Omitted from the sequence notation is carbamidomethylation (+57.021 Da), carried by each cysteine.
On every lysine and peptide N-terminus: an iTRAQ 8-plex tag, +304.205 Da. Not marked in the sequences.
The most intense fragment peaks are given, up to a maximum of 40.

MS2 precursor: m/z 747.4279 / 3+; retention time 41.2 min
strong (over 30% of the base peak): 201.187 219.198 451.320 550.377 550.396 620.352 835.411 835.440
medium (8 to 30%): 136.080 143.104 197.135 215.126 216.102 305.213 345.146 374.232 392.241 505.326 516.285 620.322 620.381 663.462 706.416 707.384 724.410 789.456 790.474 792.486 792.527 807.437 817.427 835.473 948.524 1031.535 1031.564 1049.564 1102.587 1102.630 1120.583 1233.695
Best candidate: SLDSQITALSQEIVK (almost certain, 99%)
Theoretical neutral mass: 2239.2885 Da; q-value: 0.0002; Precursor neutral mass: 2239.262 Da; Order not shown by the fragments: A8-L9, S10-E12
Assigned peaks: {"451.320": "y1", "550.377": "y2", "663.462": "y3", "392.241": "b1", "505.326": "b2", "620.352": "b3", "707.384": "b4", "835.440": "b5", "948.524": "b6", "1049.564": "b7", "1233.695": "b9", "817.427": "b5-H2O", "1031.564": "b7-H2O", "1102.587": "b8-H2O", "305.213": "tag ion"}

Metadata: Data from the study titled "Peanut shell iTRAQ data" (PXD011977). Sample: Arachis hypogaea. Sample conditions: run type: fraction series; material: shell; extract: high-pH reversed-phase peptide fraction; itraq channels: mixed treatment conditions. Cleaved with trypsin. Instrument for these spectra: TripleTOF 5600.